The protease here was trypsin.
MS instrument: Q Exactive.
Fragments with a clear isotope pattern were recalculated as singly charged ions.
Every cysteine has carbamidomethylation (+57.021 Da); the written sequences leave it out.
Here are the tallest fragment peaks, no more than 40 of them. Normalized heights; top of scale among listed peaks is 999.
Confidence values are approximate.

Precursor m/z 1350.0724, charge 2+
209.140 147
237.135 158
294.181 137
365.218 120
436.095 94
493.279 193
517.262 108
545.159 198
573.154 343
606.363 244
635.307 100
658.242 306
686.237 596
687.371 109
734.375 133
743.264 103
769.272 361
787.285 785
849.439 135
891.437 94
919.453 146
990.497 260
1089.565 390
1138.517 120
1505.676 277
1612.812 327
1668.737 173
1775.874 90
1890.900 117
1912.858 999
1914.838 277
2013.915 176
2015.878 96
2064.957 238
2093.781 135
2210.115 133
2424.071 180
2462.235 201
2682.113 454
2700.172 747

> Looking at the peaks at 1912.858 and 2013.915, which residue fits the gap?
A gap of 101.057 fits threonine (T), residue mass 101.048.

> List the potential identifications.
CDCHLTPFYGYFCEQDLGAAFK (99%)

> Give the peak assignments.
294.181 [y2+], 365.218 [y3+], 436.095 [b3+], 493.279 [y5+], 545.159 [a4+], 573.154 [b4+], 606.363 [y6+], 658.242 [a5+], 686.237 [b5+], 769.272 [b6-H2O+], 787.285 [b6+], 849.439 [y8+], 1138.517 [y10+], 1505.676 [y13+], 1668.737 [y14+], 1912.858 [y16+], 2013.915 [y17+], 2093.781 [b16+], 2424.071 [y20+]